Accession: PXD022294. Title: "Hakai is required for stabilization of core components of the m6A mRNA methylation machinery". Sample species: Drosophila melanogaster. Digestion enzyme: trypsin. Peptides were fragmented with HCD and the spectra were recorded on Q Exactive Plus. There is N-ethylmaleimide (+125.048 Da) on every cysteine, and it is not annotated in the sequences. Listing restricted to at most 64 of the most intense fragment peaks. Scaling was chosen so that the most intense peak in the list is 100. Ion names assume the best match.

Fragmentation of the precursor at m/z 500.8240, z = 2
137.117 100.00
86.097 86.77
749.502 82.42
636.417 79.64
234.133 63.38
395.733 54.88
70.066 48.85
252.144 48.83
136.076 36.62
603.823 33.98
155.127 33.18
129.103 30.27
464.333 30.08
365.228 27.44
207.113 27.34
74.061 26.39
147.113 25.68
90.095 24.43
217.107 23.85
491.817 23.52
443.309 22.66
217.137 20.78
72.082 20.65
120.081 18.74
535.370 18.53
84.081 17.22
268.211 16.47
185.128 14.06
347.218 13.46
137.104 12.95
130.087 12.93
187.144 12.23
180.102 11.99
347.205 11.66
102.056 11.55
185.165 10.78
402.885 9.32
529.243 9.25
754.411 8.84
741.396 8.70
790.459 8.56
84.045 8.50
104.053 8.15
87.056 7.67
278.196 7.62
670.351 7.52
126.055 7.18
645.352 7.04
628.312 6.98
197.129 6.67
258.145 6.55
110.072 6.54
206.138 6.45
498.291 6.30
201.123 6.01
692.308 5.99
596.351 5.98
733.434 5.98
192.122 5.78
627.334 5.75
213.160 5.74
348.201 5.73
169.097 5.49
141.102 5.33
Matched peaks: {"155.13": "y(1)", "268.21": "y(2)", "464.33": "y(4)", "535.37": "y(5)", "636.42": "y(6)", "749.50": "y(7)", "443.31": "y(8)++", "252.14": "b(2)", "365.23": "b(3)", "733.43": "b(7)", "137.12": "y(1)-H2O", "234.13": "b(2)-H2O", "347.22": "b(3)-H2O", "348.20": "b(3)-NH3", "491.82": "prec-H2O++", "141.10": "AP-CO internal", "169.10": "AP internal", "185.17": "VL-CO internal", "197.13": "PV internal", "213.16": "VL internal", "70.07": "immonium P", "72.08": "immonium V", "74.06": "immonium T", "86.10": "immonium L/I"}
Ranked matches:
  DK[Label:13C(6)15N(2)]LTAPVLK[Label:13C(6)15N(2)] (confident)
Mods: a heavy SILAC label on K2 and a heavy SILAC label on K9
Formula: C33[13C]12H81N7[15N]4O13
Calculated mass: 999.6299 Da
Mass error: +3.5 ppm
Species: Drosophila melanogaster
Observed mass: 999.633 Da
Residues the ladder does not order: P6-V7